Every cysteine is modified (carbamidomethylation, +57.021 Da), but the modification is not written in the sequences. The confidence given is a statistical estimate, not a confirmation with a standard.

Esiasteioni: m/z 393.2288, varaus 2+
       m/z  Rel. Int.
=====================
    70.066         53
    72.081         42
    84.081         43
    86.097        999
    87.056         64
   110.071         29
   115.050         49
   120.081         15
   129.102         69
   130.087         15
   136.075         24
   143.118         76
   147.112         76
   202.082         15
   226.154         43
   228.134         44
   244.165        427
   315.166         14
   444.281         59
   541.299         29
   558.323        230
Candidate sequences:
  GGINSLPK (50%)
  GGLNSLPK (50%)
The sequence fits with Ile and with Leu.
Peak annotations (first sequence): [(70.066, "immonium P"), (84.081, "immonium K-NH3"), (86.097, "immonium L/I"), (87.056, "a2"), (115.050, "b2"), (129.102, "y1-H2O"), (130.087, "y1-NH3"), (147.112, "y1"), (202.082, "NS internal"), (226.154, "y2-H2O"), (228.134, "b3"), (244.165, "y2"), (315.166, "INS internal"), (444.281, "y4"), (541.299, "y5-NH3"), (558.323, "y5")]

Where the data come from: The material is from Pseudomonas putida KT2440. Experimental condition: strain: PaW85 (KT2440 isogenic); material: whole cells; genotype: rluA deletion; medium: M9 glucose + casamino acids; time: mid-log phase. The peptides result from digestion with trypsin. Instrument: LTQ Orbitrap XL.